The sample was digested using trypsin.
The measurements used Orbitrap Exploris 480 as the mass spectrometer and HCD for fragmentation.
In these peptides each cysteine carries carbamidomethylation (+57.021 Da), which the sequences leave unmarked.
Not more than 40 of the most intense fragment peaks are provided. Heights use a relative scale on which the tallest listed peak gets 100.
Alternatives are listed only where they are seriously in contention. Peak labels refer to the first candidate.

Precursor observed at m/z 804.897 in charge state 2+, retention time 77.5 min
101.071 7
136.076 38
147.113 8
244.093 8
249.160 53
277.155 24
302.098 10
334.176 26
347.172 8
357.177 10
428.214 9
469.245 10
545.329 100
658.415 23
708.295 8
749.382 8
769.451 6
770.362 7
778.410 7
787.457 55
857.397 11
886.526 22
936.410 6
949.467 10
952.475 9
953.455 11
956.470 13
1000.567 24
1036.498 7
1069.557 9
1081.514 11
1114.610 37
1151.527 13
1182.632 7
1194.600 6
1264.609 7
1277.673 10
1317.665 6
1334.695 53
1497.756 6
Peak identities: 778.410 is y6, 952.475 is y8 +SS, 1081.514 is y9 +E, 1194.600 is y10 +L, 302.098 is b3 +DGE, 136.076 is imm. Y
Call: DGELLESSPEYTLR
Reliability: 0.90
Modifications: none; Molecular formula: C69H109N17O27; Bonds covered: 5 of 13; Order taken from the database: D1-E3, P9-R14